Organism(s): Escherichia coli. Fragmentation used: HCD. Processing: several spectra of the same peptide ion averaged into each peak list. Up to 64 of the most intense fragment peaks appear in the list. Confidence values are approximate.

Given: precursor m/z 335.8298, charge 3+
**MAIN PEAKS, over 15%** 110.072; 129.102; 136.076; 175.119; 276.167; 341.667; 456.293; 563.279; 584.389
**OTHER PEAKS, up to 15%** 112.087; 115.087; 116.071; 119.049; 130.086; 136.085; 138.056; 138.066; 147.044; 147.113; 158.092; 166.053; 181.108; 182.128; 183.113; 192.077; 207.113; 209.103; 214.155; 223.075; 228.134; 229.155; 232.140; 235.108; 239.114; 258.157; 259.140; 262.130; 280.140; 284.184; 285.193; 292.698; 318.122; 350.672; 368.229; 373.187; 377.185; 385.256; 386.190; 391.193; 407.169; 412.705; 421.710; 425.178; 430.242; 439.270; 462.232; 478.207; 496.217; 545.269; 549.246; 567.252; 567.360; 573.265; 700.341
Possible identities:
1) YAAHTADTR | 99%
PTMs: none
Monoisotopic mass: 1004.4676 Da
Bond coverage: 8 of 8
Order not shown by the fragments: none
Peaks accounted for:
| m/z | ion |
|---|---|
| 110.072 | H immonium |
| 112.087 | R-NH3 immonium |
| 136.076 | Y immonium |
| 158.092 | y1-NH3 |
| 175.119 | y1 |
| 181.108 | int. AH-CO |
| 207.113 | a2 |
| 209.103 | int. AH |
| 235.108 | b2 |
| 239.114 | int. HT |
| 258.157 | y2-H2O |
| 259.140 | y2-NH3 |
| 276.167 | y2 |
| 280.140 | int. AAH |
| 341.667 | y6-H2O++ |
| 350.672 | y6++ |
| 373.187 | y3-H2O |
| 377.185 | y7-H2O++ |
| 386.190 | y7++ |
| 391.193 | y3 |
| 412.705 | y8-H2O++ |
| 421.710 | y8++ |
| 425.178 | int. HTAD |
| 462.232 | y4 |
| 545.269 | y5-H2O |
| 563.279 | y5 |
| 700.341 | y6 |